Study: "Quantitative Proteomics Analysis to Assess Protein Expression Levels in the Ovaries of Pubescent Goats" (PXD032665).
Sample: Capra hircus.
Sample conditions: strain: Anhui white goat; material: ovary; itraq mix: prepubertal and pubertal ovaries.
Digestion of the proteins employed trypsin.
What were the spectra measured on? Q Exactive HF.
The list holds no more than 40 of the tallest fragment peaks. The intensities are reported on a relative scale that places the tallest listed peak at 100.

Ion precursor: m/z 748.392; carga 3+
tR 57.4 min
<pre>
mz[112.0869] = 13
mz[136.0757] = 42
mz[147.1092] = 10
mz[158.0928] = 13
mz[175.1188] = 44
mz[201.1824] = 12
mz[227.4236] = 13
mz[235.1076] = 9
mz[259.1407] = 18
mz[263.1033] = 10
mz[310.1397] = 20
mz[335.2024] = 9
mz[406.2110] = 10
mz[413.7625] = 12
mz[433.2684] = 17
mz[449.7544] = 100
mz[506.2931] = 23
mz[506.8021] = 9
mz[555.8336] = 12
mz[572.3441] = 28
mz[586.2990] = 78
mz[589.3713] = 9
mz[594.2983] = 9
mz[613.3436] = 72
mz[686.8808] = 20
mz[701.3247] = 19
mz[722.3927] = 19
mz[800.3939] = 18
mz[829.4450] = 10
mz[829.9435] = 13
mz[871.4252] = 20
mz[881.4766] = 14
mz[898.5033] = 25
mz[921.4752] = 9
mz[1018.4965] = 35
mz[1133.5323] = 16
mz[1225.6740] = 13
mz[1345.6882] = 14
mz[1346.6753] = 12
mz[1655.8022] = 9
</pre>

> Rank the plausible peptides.
- [iTRAQ8plex]-QRPPDLVDFAVDYFTR (secure)

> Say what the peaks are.
175.12  y1 +R
586.30  y4 +YFT
701.32  y5 +D
800.39  y6 +V
871.43  y7 +A
1018.50  y8 +F
1133.53  y9 +D
1345.69  y11 +LV
433.27  b1 +[iTRAQ8plex]-Q
589.37  b2 +R
898.50  b5 +PPD
449.75  b5++
506.29  b6++ +L
555.83  b7++ +V
1225.67  b8 +D
613.34  b8++
686.88  b9++ +F
722.39  b10++ +A
829.45  b12++ +VD
158.09  y1-NH3
259.14  y2-NH3
406.21  y3-NH3
572.34  b2-NH3
335.20  b3-NH3++
881.48  b5-NH3
235.11  internal DF-CO
263.10  internal DF
310.14  internal PPD
112.09  imm. R-NH3
136.08  imm. Y
829.94  b12++ isotope

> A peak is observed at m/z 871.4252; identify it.
You are looking at y7 at m/z 871.4252, which corresponds to the last 7 residues (AVDYFTR), charge 1+.

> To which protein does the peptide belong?
cAMP-dependent protein kinase type II-alpha regulatory subunit (PRKAR2A, A0A452FSH7), residues 24 to 39 (not unique: other genes encoding it, 2).